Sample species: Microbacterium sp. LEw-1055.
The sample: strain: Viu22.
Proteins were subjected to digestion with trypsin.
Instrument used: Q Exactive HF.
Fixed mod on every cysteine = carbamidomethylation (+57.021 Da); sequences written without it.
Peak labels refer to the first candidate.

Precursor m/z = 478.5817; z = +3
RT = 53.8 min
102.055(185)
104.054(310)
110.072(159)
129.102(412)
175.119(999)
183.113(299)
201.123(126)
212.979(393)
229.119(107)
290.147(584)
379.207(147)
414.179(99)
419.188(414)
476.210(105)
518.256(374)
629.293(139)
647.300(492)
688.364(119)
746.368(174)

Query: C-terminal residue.
R, that is, arginine.

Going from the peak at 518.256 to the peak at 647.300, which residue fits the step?
Observed 129.044, residue mass 129.043, matched to glutamate (E).

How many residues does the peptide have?
Length: 12 residues.

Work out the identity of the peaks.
{"102.055": "imm. E", "104.054": "imm. M", "175.119": "y1", "201.123": "int(VE-CO)", "229.119": "int(VE)", "290.147": "y2", "419.188": "y3", "518.256": "y4", "629.293": "y5-H2O", "647.300": "y5", "688.364": "b6", "746.368": "y6"}

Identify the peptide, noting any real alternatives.
MDKTIVVEVEDR - 99%

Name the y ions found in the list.
y1, y2, y3, y4, y5 and y6.

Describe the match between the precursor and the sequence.
Referenced to the computed m/z of 478.5817, the error is +0.1 ppm.